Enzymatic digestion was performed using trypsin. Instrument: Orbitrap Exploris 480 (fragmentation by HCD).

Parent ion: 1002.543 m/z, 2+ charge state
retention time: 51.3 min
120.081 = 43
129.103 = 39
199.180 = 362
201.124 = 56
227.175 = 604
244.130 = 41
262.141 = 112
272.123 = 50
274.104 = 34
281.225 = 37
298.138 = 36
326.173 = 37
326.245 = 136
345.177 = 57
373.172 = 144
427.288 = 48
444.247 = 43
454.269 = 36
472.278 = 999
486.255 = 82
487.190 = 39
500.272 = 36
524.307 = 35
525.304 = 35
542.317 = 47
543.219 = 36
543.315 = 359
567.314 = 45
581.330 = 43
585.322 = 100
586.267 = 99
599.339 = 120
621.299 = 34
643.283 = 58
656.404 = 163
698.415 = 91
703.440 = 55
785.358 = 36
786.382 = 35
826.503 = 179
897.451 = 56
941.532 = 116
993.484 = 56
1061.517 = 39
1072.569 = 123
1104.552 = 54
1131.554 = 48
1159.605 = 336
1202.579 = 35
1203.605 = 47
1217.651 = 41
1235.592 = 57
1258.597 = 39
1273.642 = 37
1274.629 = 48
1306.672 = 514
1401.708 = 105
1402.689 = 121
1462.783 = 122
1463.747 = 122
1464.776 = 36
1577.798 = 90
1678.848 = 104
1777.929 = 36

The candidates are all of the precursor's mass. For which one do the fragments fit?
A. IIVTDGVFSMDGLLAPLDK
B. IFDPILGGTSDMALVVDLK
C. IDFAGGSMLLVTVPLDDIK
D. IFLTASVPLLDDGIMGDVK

A, peptide IIVTDGVFSMDGLLAPLDK.

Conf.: firm
Peak annotations:
mz,ion
262.141,y2 +DK
472.278,y4 +PL
543.315,y5 +A
656.404,y6 +L
826.503,y8 +GL
941.532,y9 +D
1072.569,y10 +M
1159.605,y11 +S
1306.672,y12 +F
1462.783,y14 +GV
1577.798,y15 +D
1678.848,y16 +T
1777.929,y17 +V
227.175,b2 +II
326.245,b3 +V
427.288,b4 +T
542.317,b5 +D
599.339,b6 +G
698.415,b7 +V
1235.592,b12
129.103,y1-H2O
244.130,y2-H2O
454.269,y4-H2O
525.304,y5-H2O
524.307,b5-H2O
581.330,b6-H2O
199.180,a2
201.124,VT internal
272.123,DGV internal
274.104,TDG internal
326.173,PLD internal
373.172,VTDG internal
120.081,Imm-F